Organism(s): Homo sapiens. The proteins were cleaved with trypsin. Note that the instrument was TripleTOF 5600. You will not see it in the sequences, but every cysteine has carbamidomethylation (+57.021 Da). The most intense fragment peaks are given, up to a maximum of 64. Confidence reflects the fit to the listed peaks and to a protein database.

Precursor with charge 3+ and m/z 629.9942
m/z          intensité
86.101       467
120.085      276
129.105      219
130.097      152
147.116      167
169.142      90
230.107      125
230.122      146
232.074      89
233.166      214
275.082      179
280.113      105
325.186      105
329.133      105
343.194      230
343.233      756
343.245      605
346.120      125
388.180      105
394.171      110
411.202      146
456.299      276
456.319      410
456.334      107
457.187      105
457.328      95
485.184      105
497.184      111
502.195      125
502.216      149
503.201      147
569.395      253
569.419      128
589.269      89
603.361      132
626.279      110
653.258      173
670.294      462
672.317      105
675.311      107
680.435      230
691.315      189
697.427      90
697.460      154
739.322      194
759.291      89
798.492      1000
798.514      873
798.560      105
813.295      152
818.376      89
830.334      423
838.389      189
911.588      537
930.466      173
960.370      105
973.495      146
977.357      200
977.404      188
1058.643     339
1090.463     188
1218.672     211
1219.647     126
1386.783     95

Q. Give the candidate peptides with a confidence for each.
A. GVACNPACFITQLLPVK [confident, 99%]

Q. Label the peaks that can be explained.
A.
ion	m/z
y3	343.233
y4	456.319
y5	569.395
y6	697.460
y7	798.514
y8	911.588
y8(2+)	456.299
y9	1058.643
y10	1218.672
y12	1386.783
b5	502.216
b7	670.294
b8	830.334
b9	977.404
b10	1090.463
y6-NH3	680.435
b5-NH3	485.184
b7-NH3	653.258
b8-NH3	813.295
b9-NH3	960.370
AC internal	232.074
CN internal	275.082
ITQ-H2O internal	325.186
ITQ internal	343.194
ACN internal	346.120

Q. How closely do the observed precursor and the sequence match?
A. From the calculated m/z, 629.9988, an error of -7.3 ppm follows.

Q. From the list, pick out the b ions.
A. b5, b7, b8, b9 and b10.

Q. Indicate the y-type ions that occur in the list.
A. y3, y4, y5, y6, y7, y8, y9, y10 and y12.

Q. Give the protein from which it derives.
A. Alpha-galactosidase A (GLA, P06280), residues 375 to 391.